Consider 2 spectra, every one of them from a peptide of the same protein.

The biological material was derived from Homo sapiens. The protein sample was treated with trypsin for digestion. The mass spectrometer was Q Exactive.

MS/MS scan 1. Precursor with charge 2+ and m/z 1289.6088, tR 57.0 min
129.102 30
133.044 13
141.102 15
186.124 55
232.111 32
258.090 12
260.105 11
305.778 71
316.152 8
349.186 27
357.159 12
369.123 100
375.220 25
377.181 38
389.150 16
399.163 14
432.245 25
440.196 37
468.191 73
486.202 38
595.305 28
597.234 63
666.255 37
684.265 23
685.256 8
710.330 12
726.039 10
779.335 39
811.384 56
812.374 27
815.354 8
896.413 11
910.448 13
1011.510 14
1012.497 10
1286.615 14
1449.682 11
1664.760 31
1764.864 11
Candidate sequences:
1. EPC[Carbamidomethyl]VESLVSQYFQTVTDYGKDL [99%]
Fragment ions: 133.044: imm(C(cam)), 186.124: int. GK, 232.111: int. C[Carbamidomethyl]V-CO, 258.090: int. PC[Carbamidomethyl], 260.105: int. C[Carbamidomethyl]V, 349.186: int. YGK, 357.159: int. PC[Carbamidomethyl]V, 369.123: b3-H2O+, 375.220: y3+, 377.181: int. FQT, 389.150: int. C[Carbamidomethyl]VE, 432.245: y4+, 468.191: b4-H2O+, 486.202: b4+, 595.305: y5+, 597.234: b5-H2O+, 684.265: b6-H2O+, 710.330: y6+, 811.384: y7+, 815.354: b7+, 896.413: b8-H2O+, 910.448: y8+, 1011.510: y9+, 1286.615: y11+, 1449.682: y12+, 1664.760: y14+

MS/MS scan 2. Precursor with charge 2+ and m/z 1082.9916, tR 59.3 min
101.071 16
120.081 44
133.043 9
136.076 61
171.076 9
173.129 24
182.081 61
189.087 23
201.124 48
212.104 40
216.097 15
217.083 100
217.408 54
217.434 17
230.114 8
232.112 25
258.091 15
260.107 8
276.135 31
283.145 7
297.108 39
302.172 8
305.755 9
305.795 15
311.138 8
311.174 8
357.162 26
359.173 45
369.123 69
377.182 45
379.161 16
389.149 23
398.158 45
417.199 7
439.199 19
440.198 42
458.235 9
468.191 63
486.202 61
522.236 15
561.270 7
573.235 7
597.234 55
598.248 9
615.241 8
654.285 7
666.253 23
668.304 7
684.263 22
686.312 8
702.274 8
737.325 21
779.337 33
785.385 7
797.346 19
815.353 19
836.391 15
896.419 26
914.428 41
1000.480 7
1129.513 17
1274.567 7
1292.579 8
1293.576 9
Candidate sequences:
1. EPC[Carbamidomethyl]VESLVSQYFQTVTDY [99%]
Fragment ions: 101.071: imm(Q), 120.081: imm(F), 133.043: imm(C(cam)), 136.076: imm(Y), 173.129: int. SL-CO, 182.081: y1+, 189.087: int. ES-CO, 201.124: int. SL, 212.104: int. QT-H2O, 216.097: int. SQ, 217.083: int. ES, 230.114: int. QT, 232.112: int. C[Carbamidomethyl]V-CO, 258.091: int. PC[Carbamidomethyl], 260.107: int. C[Carbamidomethyl]V, 276.135: int. FQ, 283.145: int. YF-CO, 297.108: y2+, 302.172: int. TVT, 311.138: int. YF, 359.173: int. FQT-H2O, 369.123: b3-H2O+, 377.182: int. FQT, 379.161: int. SQY, 389.149: int. C[Carbamidomethyl]VE, 398.158: y3+, 417.199: int. TVTD, 439.199: int. QYF, 468.191: b4-H2O+, 486.202: b4+, 573.235: int. PC[Carbamidomethyl]VES, 597.234: b5-H2O+, 615.241: b5+, 684.263: b6-H2O+, 686.312: int. PC[Carbamidomethyl]VESL, 702.274: b6+, 797.346: b7-H2O+, 815.353: b7+, 896.419: b8-H2O+, 914.428: b8+, 1129.513: b10+, 1274.567: b11-H2O+, 1292.579: b11+, 1293.576: b11+ M+1

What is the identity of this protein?
Apolipoprotein A-II (APOA2, P02652).

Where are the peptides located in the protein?
EPCVESLVSQYFQTVTDY (27-44), EPCVESLVSQYFQTVTDYGKDL (27-48).

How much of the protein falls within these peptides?
22 of 100 residues covered (22%).